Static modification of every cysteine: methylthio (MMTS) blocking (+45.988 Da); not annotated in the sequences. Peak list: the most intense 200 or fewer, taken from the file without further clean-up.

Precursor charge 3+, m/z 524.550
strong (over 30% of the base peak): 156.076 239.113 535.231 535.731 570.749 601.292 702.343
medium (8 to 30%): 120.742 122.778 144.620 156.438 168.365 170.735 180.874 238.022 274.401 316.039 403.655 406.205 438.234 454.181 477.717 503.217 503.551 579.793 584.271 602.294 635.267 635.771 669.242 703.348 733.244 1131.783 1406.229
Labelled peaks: y1 at 156.076, y6 at 733.244, b5 at 601.292, b6 at 702.343, b8 2+ at 477.717, b9 2+ at 535.231, b10 2+ at 570.749, b11 2+ at 635.267, y2-CH4SO at 239.113, y6-CH4SO at 669.242, b5-NH3 at 584.271, precursor-CH4SO 3+ at 503.217, precursor-CH4SO 3+ isotope at 503.551, b9 2+ isotope at 535.731, b5 isotope at 602.294, b6 isotope at 703.348
Hits:
  RVTEDTHDDAEM[Oxidation]H (confidence 0.99)
Mods: oxidation on M12
Bond coverage: 8 of 12
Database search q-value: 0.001
Cleavage: one end was not made by the enzyme

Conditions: The sample material stems from Marchantia polymorpha. Proteolytic enzyme: trypsin. The measurements used Orbitrap Exploris 480 as the mass spectrometer and HCD for fragmentation.